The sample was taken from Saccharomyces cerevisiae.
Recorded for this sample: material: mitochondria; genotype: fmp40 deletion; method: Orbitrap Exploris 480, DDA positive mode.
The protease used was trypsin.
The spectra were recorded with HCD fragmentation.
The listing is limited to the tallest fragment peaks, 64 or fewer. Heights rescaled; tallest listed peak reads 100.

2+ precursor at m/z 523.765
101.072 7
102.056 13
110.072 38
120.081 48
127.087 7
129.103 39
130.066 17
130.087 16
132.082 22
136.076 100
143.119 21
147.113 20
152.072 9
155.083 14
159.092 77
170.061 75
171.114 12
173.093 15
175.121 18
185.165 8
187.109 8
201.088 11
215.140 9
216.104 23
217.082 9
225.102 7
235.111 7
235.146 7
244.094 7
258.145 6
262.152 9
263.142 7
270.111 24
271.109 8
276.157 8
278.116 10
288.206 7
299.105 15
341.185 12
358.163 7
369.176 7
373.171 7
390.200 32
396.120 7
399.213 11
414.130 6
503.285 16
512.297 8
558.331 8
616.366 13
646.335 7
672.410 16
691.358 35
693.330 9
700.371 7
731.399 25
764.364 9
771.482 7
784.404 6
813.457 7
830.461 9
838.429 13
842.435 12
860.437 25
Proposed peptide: WEDLINEK - 0.99
Elemental formula: C47H71N11O16; Explained intensity: 29%; Protein: Asparagine--tRNA ligase, mitochondrial (SLM5, P25345); Residues: 320-327; Observed mass: 1045.515 Da
Marked peaks:
ion	m/z
imm. E	102.056
y1-H2O	129.103
y1-NH3	130.087
y1	147.113
imm. W	159.092
y2-H2O	258.145
y2	276.157
internal EDL	358.163
y3-NH3	373.171
y3	390.200
y4	503.285
y5	616.366
y6	731.399
y7-H2O	842.435
y7	860.437